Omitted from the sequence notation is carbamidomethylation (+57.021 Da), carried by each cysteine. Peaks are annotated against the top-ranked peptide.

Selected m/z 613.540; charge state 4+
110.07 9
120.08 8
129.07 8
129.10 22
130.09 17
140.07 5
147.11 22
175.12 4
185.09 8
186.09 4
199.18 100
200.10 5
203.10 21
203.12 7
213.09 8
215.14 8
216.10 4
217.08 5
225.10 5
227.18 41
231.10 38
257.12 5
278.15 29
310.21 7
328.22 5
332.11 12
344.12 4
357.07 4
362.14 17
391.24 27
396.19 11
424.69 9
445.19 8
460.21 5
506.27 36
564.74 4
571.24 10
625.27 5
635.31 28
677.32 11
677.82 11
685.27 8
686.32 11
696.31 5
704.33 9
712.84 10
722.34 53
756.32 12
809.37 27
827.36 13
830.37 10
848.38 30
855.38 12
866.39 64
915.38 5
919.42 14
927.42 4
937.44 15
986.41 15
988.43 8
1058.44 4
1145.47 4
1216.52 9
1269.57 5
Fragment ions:
m/z 147.11: y1 +K
m/z 278.15: y2 +M
m/z 391.24: y3 +L
m/z 506.27: y4 +D
m/z 635.31: y5 +E
m/z 722.34: y6 +S
m/z 809.37: y7 +S
m/z 866.39: y8 +G
m/z 937.44: y9 +A
m/z 227.18: b2 +LL
m/z 328.22: b3 +T
m/z 686.32: b13^2
m/z 129.10: y1-H2O
m/z 130.09: y1-NH3
m/z 704.33: y6-H2O
m/z 396.19: y7-H2O^2
m/z 848.38: y8-H2O
m/z 424.69: y8-H2O^2
m/z 919.42: y9-H2O
m/z 460.21: y9-H2O^2
m/z 696.31: y15-NH3^2
m/z 988.43: y20-H2O^2
m/z 310.21: b3-H2O
m/z 677.32: b13-H2O^2
m/z 677.82: b13-NH3^2
m/z 712.84: b14-H2O^2
m/z 199.18: a2
m/z 129.07: int GA
m/z 186.09: int QG
m/z 200.10: int GAA
m/z 203.10: int TE-CO
m/z 213.09: int TE-H2O
m/z 215.14: int LT
m/z 216.10: int SQ
m/z 217.08: int SE
m/z 225.10: int SH
m/z 231.10: int TE
m/z 257.12: int GGAA
m/z 332.11: int SED
m/z 362.14: int TEM
m/z 445.19: int SEDL
m/z 110.07: immonium H
Top candidate: LLTEMVMSHSQGGAAAGSSEDLMK isolated at M+1
Reliability: probable
Modified residues: none
Molecular formula: C100H168N28O37S3
Monoisotopic mass: 2449.1287 Da
Matched intensity: 83%
Protein's organism: Homo sapiens

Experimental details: Species: Homo sapiens. Protease used: trypsin. Fragmentation method: HCD.